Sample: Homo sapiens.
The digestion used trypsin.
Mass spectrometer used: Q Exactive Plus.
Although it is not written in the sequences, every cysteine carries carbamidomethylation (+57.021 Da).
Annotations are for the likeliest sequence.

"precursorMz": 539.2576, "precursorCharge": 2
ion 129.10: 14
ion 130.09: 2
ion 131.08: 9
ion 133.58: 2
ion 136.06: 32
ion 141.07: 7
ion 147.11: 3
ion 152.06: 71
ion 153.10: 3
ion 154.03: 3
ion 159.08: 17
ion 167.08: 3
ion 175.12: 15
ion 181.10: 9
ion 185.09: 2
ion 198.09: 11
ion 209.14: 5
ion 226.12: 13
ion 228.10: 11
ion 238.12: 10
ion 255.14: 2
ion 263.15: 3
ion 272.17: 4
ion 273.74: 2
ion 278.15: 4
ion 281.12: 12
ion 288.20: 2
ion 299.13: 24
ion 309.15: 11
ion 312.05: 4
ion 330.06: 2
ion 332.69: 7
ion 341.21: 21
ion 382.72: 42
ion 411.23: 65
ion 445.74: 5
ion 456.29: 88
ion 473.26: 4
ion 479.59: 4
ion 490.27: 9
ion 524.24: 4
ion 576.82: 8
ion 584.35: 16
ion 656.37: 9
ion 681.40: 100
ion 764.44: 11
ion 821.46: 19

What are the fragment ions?
175.12 is y(1) +R, 288.20 is y(2) +L, 456.29 is y(4) +PA, 584.35 is y(5) +Q, 681.40 is y(6) +P, 341.21 is y(6)^2+, 159.08 is b(2) +AS, 332.69 is y(6)-NH3^2+, 764.44 is y(7)-H3PO4, 382.72 is y(7)-H3PO4^2+, 821.46 is y(8)-H3PO4, 411.23 is y(8)-H3PO4^2+, 141.07 is b(2)-H2O, 198.09 is b(3)-H2O, 299.13 is b(4)-H3PO4, 524.24 is b(6)-H3PO4, 131.08 is a(2), 490.27 is precursor-H3PO4^2+, 226.12 is int. PQ

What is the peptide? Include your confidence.
ASGT(ph)PQPALR
Est. probability: 99%

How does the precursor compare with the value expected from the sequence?
The expected m/z is 539.2581, making the error -0.9 ppm.